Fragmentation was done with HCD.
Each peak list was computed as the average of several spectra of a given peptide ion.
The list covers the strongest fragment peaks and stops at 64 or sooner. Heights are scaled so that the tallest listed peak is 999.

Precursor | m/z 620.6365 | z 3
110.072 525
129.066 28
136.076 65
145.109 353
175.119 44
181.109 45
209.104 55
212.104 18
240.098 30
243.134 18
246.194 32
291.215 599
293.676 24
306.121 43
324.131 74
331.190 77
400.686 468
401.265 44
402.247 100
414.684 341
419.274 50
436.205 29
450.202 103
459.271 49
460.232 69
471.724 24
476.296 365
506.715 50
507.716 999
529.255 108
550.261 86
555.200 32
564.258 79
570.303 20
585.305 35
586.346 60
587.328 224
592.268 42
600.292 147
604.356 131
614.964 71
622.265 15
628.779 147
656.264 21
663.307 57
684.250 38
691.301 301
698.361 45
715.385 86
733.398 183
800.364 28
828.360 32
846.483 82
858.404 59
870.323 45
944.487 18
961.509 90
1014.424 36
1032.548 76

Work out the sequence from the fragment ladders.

Converting the precursor at m/z 620.6365 (3+) to neutral mass gives 1858.888 Da.

Series: y; read from: C-terminus; start: water plus a proton (19.018):
y1 291.215: +272.197 = K(+144.10)
y2 419.274: +128.059 = Q
y3 476.296: +57.022 = G
y4 604.356: +128.060 = Q
y5 733.398: +129.042 = E
y6 846.483: +113.085 = L/I
y7 961.509: +115.026 = D
y8 1032.548: +71.039 = A
Delta mass, final y ion to intact peptide (MH+): 827.35 = a gap, left open

b ions, from the N-terminus, starting at a proton (1.007):
b1 331.190: +330.183 = W with the terminal +144.10
b2 460.232: +129.042 = E
b4 691.301: +231.069 = a gap that may be C + Q (this step gives no order)
b5 828.360: +137.059 = H
b 1014.424: +186.064 = a gap that may be W, or A + D, or E + G (this step gives no order)

That gives [+144.1021]-WE<231.069>HADLEQGQK[+144.1021]; these steps do not settle the rest. L stands for leucine or isoleucine, which have the same mass.

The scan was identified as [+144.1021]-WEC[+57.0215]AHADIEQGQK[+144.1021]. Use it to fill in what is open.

Gap 231.069 -> C[+57.0215]A (231.068)
Whole peptide: calculated 1858.888 Da, measured 1858.888.

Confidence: almost certain, 99%
Labelled peaks: 507.716 b7++, 291.215 y1, 110.072 immonium H, 476.296 y3, 145.109 cleaved tag, 414.684 b5++, 691.301 b4, 587.328 y4-NH3, 733.398 y5, 628.779 b9++, 604.356 y4, 450.202 b6++, 402.247 y2-NH3, 961.509 y7, 715.385 y5-H2O, 846.483 y6, 564.258 b8++, 331.190 b1, 1032.548 y8, 324.131 internal HAD, 614.964 parent-NH3+++, 460.232 b2, 586.346 y4-H2O, 663.307 a4, 209.104 internal AH, 419.274 y2, 459.271 y3-NH3, 181.109 internal AH-CO, 401.265 y2-H2O, 592.268 a3, 1014.424 b7, 585.305 y9++, 828.360 b5, 800.364 a5, 944.487 y7-NH3, 243.134 internal IE